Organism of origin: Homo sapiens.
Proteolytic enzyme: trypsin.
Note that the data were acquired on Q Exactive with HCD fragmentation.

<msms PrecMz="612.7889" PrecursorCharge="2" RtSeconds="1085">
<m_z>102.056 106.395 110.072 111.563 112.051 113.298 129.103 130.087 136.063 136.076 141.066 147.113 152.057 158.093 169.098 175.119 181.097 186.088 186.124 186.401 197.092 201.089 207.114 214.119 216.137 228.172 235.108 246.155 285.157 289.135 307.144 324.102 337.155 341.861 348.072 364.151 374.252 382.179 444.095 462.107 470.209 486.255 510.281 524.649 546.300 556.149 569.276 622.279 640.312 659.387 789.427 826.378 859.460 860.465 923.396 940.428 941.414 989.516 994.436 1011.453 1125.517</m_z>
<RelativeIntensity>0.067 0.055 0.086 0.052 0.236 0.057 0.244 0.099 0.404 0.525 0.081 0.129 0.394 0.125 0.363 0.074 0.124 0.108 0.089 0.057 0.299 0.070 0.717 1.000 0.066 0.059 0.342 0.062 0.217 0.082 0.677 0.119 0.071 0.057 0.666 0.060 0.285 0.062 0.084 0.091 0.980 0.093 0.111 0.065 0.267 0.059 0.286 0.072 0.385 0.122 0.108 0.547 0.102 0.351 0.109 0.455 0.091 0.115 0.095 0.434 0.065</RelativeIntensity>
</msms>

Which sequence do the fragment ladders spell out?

The precursor m/z of 612.7889 at charge 2+ translates to a neutral mass of 1223.563 Da.

y ladder (C-terminus first), start = water + proton (19.018):
y1 147.113: +128.095 = K
y2 307.144: +160.031 = C(+57.02)
y3 470.209: +163.065 = Y
y4 569.276: +99.067 = V
y5 640.312: +71.036 = A
y? 826.378: +186.066 = a gap consistent with W, or A + D, or E + G
y? 940.428: +114.050 = N
y? 1011.453: +71.025 = A
MH+ exceeds the last y ion by 213.12, corresponding to a gap consistent with G + R, or N + V

b ions in order from the N-terminus, measured from a proton (1.007):
b2 214.119: +213.112 = a gap consistent with G + R, or N + V
b3 285.157: +71.038 = A

Putting the steps together: [gap 213.112]AN[gap 186.066]AVYC(+57.02)K. This is not a full sequence.

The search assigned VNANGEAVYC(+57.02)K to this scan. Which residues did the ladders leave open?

VN weighs 213.111, for the gap of 213.112.
GE weighs 186.064, for the gap of 186.066.
The whole peptide comes to 1223.560 Da, against 1223.563 measured.

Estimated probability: 99%
Assigned peaks:
ion	m/z
imm E	102.056
y1-H2O	129.103
y1-NH3	130.087
imm Y	136.076
y1	147.113
int(NA-CO)	158.093
int(NA)	186.088
a2	186.124
b2-NH3	197.092
int(EA)	201.089
b2	214.119
b3	285.157
y2-H2O	289.135
y2	307.144
int(YC(+57.02))	324.102
b4-NH3	382.179
y3	470.209
y4	569.276
y5	640.312
y7	826.378
y8-NH3	923.396
y8	940.428
y9-NH3	994.436
y9	1011.453
y10	1125.517